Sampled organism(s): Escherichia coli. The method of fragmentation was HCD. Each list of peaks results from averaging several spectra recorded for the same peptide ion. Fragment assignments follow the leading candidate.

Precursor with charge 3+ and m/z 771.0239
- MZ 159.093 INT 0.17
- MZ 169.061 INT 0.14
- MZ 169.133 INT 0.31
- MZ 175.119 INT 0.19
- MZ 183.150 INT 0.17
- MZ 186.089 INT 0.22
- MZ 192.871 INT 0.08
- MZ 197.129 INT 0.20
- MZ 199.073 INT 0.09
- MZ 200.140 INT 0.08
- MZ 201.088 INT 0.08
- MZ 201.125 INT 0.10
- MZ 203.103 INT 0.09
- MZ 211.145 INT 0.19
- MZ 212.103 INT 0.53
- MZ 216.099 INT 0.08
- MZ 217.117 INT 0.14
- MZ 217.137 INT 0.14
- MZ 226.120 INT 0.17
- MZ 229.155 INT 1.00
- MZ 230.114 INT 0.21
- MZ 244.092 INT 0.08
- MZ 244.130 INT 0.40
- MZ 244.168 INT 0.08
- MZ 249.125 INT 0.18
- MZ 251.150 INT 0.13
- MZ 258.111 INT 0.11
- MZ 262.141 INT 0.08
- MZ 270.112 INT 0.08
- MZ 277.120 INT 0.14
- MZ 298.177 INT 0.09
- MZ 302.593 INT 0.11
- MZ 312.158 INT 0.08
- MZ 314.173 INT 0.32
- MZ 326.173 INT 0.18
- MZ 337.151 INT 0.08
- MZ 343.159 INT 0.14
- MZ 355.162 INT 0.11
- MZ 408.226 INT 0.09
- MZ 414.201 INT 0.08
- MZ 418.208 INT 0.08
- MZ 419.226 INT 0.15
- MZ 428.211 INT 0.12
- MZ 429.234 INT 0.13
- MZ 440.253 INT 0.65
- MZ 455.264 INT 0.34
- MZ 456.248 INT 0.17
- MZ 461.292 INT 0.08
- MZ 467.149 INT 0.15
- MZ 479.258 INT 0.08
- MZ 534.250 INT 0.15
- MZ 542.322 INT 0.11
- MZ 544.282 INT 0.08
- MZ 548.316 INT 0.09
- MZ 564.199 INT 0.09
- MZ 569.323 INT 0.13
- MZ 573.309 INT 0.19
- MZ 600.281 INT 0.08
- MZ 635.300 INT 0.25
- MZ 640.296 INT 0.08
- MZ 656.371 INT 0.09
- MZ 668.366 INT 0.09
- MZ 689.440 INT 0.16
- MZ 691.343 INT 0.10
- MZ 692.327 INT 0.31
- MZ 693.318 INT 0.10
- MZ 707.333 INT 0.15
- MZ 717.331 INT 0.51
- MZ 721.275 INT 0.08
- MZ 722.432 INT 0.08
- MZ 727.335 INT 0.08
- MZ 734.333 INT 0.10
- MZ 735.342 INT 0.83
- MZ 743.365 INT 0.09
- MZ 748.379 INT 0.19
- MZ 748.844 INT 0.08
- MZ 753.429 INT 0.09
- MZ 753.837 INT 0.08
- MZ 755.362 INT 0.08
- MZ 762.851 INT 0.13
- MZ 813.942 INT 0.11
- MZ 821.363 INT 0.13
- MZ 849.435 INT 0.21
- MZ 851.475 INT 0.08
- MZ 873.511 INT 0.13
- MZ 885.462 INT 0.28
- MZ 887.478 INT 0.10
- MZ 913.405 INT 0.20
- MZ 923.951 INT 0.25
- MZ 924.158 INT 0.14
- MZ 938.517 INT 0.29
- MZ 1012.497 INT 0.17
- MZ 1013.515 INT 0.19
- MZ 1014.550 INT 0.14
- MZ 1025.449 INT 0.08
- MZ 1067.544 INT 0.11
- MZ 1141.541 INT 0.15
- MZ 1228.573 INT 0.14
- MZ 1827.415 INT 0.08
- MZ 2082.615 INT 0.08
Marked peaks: 419.226 = y4, 534.250 = y5, 635.300 = y6, 748.379 = y7, 849.435 = y8, 1141.541 = y10, 1228.573 = y11, 186.089 = b2, 244.130 = y2-NH3, 734.333 = y14-H2O 2+, 169.061 = b2-NH3
Proposed sequence: GQPVELN(+0.98)SDAASEYTLTDGTNK
Posterior probability: 90%
Also possible: none
Mods: deamidation on N7
Formula: C96H151N25O41
Calculated monoisotopic mass: 2310.0499 Da
Cleavages seen: 8 of 21
Residues the ladder does not order: G1-Q2, P3-A11, E13-Y14, G19-K22